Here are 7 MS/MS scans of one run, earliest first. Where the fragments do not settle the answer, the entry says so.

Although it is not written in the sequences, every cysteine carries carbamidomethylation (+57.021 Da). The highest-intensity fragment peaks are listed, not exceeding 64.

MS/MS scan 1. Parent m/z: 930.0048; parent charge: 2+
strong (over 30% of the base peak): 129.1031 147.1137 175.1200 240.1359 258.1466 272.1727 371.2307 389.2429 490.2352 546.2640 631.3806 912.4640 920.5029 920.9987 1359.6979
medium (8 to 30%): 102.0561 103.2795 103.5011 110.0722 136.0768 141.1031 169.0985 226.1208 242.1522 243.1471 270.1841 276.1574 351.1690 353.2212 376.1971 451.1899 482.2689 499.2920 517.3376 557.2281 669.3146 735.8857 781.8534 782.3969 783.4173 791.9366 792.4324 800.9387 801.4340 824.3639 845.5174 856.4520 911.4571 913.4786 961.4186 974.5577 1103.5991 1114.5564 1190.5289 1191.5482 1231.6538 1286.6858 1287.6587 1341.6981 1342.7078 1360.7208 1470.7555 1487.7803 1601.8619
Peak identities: y1 (147.11) | y2 (276.16) | y3 (389.24) | y4 (517.34) | y5 (631.38) | y7 (845.52) | y8 (974.56) | y9 (1103.60) | y10 (1231.65) | y12 (1487.78) | y13^2 (800.94) | b2 (258.15) | b3 (371.23) | b4 (499.29) | b9 (1114.56) | b13^2 (791.94) | b14^2 (856.45) | y1-18 (129.10) | y11-18 (1341.70) | y11-17 (1342.71) | y12-17 (1470.76) | y12-17^2 (735.89) | y13-17^2 (792.43) | b2-18 (240.14) | b3-18 (353.22) | b4-17 (482.27) | b13-17^2 (783.42) | a1 (102.06) | prec-18^2 (920.50) | prec-17^2 (921.00) | internal LQ (242.15) | internal NK (243.15) | y13^2+i (801.43)
Putative IDs: {"EKLQQQEETINKLEK selected as M+1": "near certain"}
Backbone bonds with an ion: 13 of 14; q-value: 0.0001; Source protein: ATPase inhibitor, mitochondrial (CAALFM_C104360CA, A0A1D8PD97); Species: Candida albicans; Residues the ladder does not order: E1-K2

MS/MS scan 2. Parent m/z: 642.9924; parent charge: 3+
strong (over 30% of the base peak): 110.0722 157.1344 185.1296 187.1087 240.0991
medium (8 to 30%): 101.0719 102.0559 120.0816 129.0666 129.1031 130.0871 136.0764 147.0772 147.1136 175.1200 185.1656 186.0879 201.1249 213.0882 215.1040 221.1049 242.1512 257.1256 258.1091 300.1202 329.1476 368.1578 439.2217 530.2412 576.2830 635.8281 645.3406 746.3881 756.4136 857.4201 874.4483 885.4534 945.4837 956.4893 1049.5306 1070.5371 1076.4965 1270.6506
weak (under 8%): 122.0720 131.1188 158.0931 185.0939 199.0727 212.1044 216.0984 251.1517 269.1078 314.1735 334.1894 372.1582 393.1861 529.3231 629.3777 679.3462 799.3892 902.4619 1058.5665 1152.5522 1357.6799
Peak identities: y1 (147.11) | y3 (439.22) | y4 (576.28) | y6 (746.39) | y7 (874.45) | y8 (945.48) | y9 (1058.57) | y11 (1270.65) | y11^2 (635.83) | y12 (1357.68) | y12^2 (679.35) | b2 (185.13) | b3 (314.17) | y1-18 (129.10) | y1-17 (130.09) | y7-17 (857.42) | a2 (157.13) | internal AQG (257.13) | internal SPD (300.12) | imm(Q) (101.07) | imm(E) (102.06) | imm(H) (110.07) | imm(Y) (136.08)
Putative IDs: {"AIEQQSPDIAQGLHYEK": "near certain"}
Backbone bonds with an ion: 11 of 16; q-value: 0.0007; Source protein: S-adenosylmethionine synthase (SAM2, A0A1D8PF68); Species: Candida albicans; Residues the ladder does not order: A1-I2, P7-D8, G12-L13, Y15-E16

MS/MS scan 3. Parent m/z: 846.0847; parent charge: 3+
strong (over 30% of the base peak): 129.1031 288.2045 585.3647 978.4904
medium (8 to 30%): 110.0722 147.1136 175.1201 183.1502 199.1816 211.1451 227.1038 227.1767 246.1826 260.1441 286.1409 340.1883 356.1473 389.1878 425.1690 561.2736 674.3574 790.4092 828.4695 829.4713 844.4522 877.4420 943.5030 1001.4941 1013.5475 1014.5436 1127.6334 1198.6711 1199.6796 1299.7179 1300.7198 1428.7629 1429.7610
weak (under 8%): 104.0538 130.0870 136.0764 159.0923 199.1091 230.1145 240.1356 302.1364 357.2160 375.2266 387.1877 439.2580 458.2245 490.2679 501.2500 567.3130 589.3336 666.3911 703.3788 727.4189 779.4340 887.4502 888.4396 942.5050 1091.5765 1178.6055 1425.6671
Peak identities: y1 (175.12) | y2 (288.20) | y4 (490.27) | y5 (589.33) | y6 (703.38) | y7 (790.41) | y8 (877.44) | y9 (978.49) | y10 (1091.58) | y11 (1178.61) | b2 (227.18) | b6 (727.42) | b7 (887.45) | b8 (1001.49) | b8^2 (501.25) | b12-18 (1425.67) | a2 (199.18) | internal VSD (302.14) | internal PEE (356.15) | imm(H) (110.07) | imm(Y) (136.08)
Putative IDs: {"ILYSHLCNPEESLTSSNVSDIR selected as M+2": "near certain"}
Backbone bonds with an ion: 14 of 21; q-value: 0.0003; Source protein: Aconitate hydratase, mitochondrial (ACO2, A0A1D8PT27); Species: Candida albicans; Residues the ladder does not order: Y3-L6, P9-E11, S19-D20

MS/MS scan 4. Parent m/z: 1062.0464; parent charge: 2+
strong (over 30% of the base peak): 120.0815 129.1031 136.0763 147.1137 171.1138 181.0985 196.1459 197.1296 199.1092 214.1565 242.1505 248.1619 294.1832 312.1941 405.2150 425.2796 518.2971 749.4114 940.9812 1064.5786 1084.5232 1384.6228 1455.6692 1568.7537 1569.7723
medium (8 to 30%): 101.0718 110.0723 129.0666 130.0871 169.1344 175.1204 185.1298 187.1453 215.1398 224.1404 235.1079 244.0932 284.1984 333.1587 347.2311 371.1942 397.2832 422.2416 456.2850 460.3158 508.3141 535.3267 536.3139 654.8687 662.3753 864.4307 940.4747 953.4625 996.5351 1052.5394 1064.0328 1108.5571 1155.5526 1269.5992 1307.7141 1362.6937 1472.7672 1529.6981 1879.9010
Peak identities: y1 (147.11) | y2 (248.16) | y3 (347.23) | y4 (460.32) | y6 (662.38) | y7 (749.41) | y8 (864.43) | y10 (1084.52) | y11 (1155.55) | y12 (1269.60) | y13 (1384.62) | y14 (1455.67) | y15 (1568.75) | y18^2 (940.47) | b2 (242.15) | y1-18 (129.10) | y1-17 (130.09) | b2-18 (224.14) | b4-18 (422.24) | b5-18 (535.33) | b5-17 (536.31) | a1 (101.07) | a2 (214.16) | prec-17^2 (1052.54) | internal AG (129.07) | internal PT-28 (171.11) | internal PT-18 (181.10) | internal LA (185.13) | internal TI-28 (187.15) | internal TI-18 (197.13) | internal PT (199.11) | internal TI (215.14) | internal LPT-18 (294.18) | internal LPT (312.19) | internal LPTI (425.28) | imm(Y) (136.08) | y18^2+i (940.98)
Putative IDs: {"QLPTILADNAGYDSSDLVTK selected as M+2": "near certain"}
Backbone bonds with an ion: 14 of 19; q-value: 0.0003; Source protein: CCT-beta (CCT2, Q59YC4); Species: Candida albicans; Residues the ladder does not order: Q1-L2, P3-I5, G11-Y12, S15-D16

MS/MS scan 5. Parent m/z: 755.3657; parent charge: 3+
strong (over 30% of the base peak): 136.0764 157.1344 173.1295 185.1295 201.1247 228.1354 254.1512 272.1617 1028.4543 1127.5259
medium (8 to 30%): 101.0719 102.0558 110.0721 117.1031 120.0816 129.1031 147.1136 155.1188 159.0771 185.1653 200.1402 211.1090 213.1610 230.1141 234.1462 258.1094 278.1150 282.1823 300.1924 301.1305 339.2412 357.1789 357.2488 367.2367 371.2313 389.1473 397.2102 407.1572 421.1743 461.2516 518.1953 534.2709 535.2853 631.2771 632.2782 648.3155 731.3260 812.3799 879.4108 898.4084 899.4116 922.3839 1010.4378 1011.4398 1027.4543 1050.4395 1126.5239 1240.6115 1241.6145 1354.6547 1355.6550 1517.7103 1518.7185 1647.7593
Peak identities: y4 (461.25) | y7 (922.38) | y8 (1050.44) | b3 (300.19) | b4 (371.23) | b3-18 (282.18) | imm(Q) (101.07) | imm(E) (102.06)
Putative IDs: {"VSIAEASLSGANIQCWDNATR selected as M+1": "toss-up", "VSIAEASLSGAN(deam)IQCWDNATR": "long shot"}
Either deamidation, or the instrument picked a heavier isotope.

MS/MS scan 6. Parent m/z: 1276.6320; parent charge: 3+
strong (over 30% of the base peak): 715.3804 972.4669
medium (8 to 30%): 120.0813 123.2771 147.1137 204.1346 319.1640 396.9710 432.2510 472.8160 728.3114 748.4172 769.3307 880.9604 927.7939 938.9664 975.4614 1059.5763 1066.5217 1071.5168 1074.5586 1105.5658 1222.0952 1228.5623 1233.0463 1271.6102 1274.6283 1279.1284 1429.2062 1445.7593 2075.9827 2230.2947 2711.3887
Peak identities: y1 (147.11) | y2 (204.13) | y3 (319.16) | y4 (432.25) | y6 (715.38) | y8 (972.47) | y9 (1071.52) | b17^2 (880.96) | imm(F) (120.08)
Putative IDs: {"KHDRPGLLSMANAGPNTN(deam)GSQFFITTVPCPWLDGK": "toss-up"}

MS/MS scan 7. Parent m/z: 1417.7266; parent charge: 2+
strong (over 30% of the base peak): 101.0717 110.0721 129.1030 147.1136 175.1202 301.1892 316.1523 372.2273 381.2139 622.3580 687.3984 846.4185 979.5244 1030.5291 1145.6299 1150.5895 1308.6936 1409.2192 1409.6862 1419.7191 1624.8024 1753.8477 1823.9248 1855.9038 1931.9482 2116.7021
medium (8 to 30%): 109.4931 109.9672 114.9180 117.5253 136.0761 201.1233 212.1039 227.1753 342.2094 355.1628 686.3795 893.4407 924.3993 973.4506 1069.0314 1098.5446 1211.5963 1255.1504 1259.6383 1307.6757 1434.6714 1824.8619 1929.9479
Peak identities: y1 (147.11) | y3 (381.21) | y5 (622.36) | y8 (979.52) | y12 (1307.68) | y19^2 (1069.03) | y22^2 (1211.60) | b2 (227.18) | b11 (1150.59) | b18 (1855.90) | y1-18 (129.10) | b21-17^2 (1098.54) | prec-17^2 (1409.22) | imm(Q) (101.07) | imm(H) (110.07) | imm(Y) (136.08)
Putative IDs: {"LLDASVVGQ(deam)EHYDVATGVQQTLQAYK": "likely"}

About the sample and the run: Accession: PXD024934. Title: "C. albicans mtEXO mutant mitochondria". Sample organism: Candida albicans. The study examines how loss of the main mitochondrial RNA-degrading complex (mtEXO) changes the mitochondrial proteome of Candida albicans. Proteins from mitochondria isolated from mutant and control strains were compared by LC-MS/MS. Conditions of this sample: material: isolated mitochondria; extract: FASP trypsin digest. Digestion was done with trypsin. Which instrument and fragmentation? LTQ Orbitrap Elite and HCD.